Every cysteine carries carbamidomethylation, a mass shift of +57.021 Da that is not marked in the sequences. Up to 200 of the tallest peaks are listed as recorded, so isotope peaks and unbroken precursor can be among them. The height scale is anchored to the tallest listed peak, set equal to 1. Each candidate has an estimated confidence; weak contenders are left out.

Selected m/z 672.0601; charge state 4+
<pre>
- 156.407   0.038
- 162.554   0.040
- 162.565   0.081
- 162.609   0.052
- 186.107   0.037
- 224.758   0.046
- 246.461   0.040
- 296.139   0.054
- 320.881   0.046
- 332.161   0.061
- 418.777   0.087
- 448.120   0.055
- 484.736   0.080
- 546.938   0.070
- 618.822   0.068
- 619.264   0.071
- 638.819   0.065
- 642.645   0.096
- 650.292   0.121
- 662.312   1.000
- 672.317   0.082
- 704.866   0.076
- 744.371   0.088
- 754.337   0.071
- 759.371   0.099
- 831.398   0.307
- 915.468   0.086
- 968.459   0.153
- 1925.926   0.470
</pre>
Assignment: RRS[Phospho]VT[Phospho]PPDVSYVSLHSAAYTYR
P(correct): 0.55
Could also be: other (0.45)
Precursor neutral mass: 2684.211 Da
Labelled peaks: 484.736 (y8^2); 619.264 (b10-18^2); 642.645 (y17^3); 662.312 (b5-98); 744.371 (y6); 759.371 (y13^2); 831.398 (y7); 968.459 (y8); 1925.926 (y17)

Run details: The biological source of the sample is Carassius carassius. Recorded for this sample: material: brain; extract: phosphopeptides (TiO2 enrichment). For digestion, trypsin was used. MS/MS acquired on Q Exactive.